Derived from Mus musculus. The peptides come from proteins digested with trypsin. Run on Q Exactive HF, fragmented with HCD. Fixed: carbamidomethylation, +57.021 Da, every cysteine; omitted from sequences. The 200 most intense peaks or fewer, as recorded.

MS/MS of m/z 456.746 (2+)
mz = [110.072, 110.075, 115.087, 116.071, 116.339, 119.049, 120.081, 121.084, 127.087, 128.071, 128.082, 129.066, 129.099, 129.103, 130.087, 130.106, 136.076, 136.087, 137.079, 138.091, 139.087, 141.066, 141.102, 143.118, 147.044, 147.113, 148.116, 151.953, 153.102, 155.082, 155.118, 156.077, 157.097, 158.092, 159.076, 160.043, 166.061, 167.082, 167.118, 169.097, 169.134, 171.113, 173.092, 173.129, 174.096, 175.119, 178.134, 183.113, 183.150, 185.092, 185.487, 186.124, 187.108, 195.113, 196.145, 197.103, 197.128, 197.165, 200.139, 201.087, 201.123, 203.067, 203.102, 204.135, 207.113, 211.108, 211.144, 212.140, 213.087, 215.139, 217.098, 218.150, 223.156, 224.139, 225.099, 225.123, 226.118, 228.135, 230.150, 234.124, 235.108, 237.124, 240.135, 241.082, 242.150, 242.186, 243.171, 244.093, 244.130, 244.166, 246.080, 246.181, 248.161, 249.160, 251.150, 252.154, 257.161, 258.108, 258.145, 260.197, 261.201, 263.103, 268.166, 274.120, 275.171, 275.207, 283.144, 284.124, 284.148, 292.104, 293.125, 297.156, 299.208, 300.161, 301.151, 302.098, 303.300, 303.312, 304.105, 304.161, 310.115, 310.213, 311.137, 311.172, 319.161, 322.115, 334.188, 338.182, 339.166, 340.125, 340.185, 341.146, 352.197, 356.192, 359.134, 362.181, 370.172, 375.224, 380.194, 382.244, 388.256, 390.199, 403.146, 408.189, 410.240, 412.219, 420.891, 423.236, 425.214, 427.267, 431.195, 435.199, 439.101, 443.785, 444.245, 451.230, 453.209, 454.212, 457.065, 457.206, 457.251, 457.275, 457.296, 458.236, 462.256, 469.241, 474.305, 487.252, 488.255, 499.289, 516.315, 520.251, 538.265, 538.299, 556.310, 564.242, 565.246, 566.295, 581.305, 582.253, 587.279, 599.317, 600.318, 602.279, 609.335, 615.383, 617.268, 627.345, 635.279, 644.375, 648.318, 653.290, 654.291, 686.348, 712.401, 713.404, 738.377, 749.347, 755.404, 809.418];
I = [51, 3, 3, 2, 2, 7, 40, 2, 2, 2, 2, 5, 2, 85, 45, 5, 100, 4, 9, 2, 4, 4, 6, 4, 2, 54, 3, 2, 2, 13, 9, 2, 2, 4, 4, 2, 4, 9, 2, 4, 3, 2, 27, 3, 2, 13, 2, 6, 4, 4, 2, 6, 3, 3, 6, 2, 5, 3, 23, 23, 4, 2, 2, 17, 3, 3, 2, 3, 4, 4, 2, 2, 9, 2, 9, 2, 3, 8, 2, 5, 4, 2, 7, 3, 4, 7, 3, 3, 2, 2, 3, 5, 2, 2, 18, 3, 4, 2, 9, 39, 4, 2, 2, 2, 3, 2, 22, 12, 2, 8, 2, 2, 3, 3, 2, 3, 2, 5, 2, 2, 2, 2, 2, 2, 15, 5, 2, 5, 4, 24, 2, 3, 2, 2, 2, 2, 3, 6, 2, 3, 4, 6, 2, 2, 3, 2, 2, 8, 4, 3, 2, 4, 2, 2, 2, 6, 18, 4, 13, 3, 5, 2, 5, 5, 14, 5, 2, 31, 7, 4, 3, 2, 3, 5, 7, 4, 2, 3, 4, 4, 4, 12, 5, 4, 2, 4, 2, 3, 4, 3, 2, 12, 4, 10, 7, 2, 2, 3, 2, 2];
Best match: AELHSDLK
Confidence: confident
Theoretical neutral mass: 911.4712 Da | Share of listed intensity explained: 38% | Backbone bonds with an ion: 6 of 7 | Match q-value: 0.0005 | Protein's organism: Mus musculus | Observed mass: 911.477 Da | Peptide ends: one end was not made by the enzyme | Stretches of unproven order: A1-E2
Ions assigned: y1-H2O+ = 129.103, y1+ = 147.113, imm. H = 110.072, y1-NH3+ = 130.087, y2+ = 260.197, a2+ = 173.092, int HSD = 340.125, b2+ = 201.087, int LHSD = 453.209, y4+ = 462.256, y5+ = 599.317, b6+ = 653.290, a4+ = 423.236, y6+ = 712.401, y2-H2O+ = 242.186, b4+ = 451.230, y3+ = 375.224, y1-H2O+ 13C = 130.106, int HSD-H2O = 322.115, int LHS = 338.182, y5+ 13C = 600.318, y5-H2O+ = 581.305, int LHSD 13C = 454.212, y2+ 13C = 261.201, b6+ 13C = 654.291, b6-H2O+ = 635.279, b5+ = 538.265, y2-NH3+ = 243.171, b4++ = 226.118, y1+ 13C = 148.116, y5++ = 300.161, y4-H2O+ = 444.245, int ELH-H2O = 362.181, int ELH = 380.194, a2+ 13C = 174.096, b5-H2O+ = 520.251, y6+ 13C = 713.404, y7-H2O++ = 412.219